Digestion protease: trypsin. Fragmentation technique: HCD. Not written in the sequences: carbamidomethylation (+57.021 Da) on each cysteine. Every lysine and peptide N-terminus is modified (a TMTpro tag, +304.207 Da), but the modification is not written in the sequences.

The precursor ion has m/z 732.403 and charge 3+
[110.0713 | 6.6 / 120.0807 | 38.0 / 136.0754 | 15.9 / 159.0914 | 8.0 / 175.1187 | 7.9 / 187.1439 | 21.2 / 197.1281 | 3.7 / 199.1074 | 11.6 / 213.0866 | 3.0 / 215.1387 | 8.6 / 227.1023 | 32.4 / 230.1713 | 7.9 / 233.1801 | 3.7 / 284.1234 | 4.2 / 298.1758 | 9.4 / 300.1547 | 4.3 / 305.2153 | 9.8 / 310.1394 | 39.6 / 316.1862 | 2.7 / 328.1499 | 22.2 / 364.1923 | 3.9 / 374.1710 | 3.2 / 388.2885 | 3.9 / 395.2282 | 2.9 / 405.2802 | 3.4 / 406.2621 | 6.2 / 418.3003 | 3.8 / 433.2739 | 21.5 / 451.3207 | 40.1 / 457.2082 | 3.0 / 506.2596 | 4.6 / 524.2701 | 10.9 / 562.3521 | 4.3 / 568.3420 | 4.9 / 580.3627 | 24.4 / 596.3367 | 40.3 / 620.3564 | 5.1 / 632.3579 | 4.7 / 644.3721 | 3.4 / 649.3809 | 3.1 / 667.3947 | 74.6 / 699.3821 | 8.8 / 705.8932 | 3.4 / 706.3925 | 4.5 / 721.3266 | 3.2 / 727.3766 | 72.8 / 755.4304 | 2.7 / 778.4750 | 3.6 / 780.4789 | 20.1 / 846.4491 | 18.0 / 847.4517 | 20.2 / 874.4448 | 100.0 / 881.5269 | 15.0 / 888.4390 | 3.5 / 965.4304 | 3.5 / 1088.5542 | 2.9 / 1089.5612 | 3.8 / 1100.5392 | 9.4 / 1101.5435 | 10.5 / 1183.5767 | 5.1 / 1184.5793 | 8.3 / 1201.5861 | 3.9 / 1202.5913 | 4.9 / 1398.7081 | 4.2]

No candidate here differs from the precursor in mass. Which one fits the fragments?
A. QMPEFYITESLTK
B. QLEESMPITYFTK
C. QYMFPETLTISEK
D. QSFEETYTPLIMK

Choose C, QYMFPETLTISEK. Count of matched b and y ions: 4 for A, 2 for B, 11 for C and 2 for D.

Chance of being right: 99%
Fragment matches: 451.3207 y1; 580.3627 y2; 667.3947 y3; 780.4789 y4; 881.5269 y5; 433.2739 b1; 596.3367 b2; 727.3766 b3; 874.4448 b4; 1100.5392 b6; 1201.5861 b7; 562.3521 y2-H2O; 649.3809 y3-H2O; 1183.5767 b7-H2O; 405.2802 a1; 568.3420 a2; 699.3821 a3; 846.4491 a4; 187.1439 TL-CO internal; 197.1281 TL-H2O internal; 199.1074 PE-CO internal; 215.1387 TL internal; 227.1023 PE internal; 298.1758 TLT-H2O internal; 310.1394 PET-H2O internal; 316.1862 TLT internal; 328.1499 PET internal; 374.1710 FPE internal; 120.0807 Imm-F; 136.0754 Imm-Y; 305.2153 whole tag; 1101.5435 b6 iso1; 1202.5913 b7 iso1